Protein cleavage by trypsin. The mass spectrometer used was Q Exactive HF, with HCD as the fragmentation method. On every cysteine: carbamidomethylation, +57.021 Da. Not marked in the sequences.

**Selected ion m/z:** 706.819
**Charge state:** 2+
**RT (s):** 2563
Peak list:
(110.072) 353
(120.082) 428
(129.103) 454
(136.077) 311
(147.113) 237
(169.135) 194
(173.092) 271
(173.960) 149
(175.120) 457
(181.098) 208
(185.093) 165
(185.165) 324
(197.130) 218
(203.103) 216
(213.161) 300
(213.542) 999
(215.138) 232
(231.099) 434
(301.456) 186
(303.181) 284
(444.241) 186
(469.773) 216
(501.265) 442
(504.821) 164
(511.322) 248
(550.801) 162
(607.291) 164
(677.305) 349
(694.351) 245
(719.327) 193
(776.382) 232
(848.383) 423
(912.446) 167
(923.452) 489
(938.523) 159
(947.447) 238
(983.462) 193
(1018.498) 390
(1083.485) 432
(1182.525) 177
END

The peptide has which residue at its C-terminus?
R, that is, arginine.

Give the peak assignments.
- 175.120: y1
- 677.305: y5
- 776.382: y6
- 923.452: y7
- 1083.485: y8
- 1182.525: y9
- 231.099: b2
- 203.103: a2
- 120.082: imm(F)

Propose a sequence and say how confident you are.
{"TEVCFVNCVER": "secure, 99%"}

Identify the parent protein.
Mitochondrial import inner membrane translocase subunit Tim8 A (timm8a, Q6DEM5), residues 52 to 62.

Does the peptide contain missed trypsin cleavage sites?
Missed cleavages: none.

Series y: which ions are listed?
y1, y5, y6, y7, y8 and y9.